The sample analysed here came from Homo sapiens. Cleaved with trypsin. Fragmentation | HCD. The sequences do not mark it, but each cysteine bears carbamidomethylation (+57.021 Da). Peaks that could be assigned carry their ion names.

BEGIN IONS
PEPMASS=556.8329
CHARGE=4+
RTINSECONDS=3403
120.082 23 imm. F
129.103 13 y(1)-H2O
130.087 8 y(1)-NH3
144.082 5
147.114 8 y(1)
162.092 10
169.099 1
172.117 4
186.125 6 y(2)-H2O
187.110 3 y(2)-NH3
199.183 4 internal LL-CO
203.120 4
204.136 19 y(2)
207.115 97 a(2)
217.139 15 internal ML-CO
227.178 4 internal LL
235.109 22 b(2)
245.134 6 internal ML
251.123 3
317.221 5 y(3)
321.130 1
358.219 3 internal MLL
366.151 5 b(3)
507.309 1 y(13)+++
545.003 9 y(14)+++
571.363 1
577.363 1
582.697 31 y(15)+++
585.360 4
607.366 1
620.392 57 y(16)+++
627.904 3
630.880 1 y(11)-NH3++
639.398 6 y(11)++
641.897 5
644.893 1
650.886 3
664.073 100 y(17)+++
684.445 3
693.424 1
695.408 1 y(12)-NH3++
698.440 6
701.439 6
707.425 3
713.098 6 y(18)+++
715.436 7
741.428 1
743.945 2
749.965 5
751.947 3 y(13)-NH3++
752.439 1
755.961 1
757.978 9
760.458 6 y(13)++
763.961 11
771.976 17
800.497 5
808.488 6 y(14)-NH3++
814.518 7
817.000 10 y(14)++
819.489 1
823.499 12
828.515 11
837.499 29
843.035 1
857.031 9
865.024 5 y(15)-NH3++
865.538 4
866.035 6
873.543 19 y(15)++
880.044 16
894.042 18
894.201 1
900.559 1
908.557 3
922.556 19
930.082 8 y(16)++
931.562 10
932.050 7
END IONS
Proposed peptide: SFMLLILERSTRSILFLGK
Confidence in the match: 0.99
Molecular formula: C103H174N26O26S | Calculated monoisotopic mass: 2223.2813 Da | Precursor mass error: +9.5 ppm | Share of listed intensity explained: 64% | Bonds covered: 10 of 18 | Protein: Thyroxine-binding globulin (SERPINA7, P05543)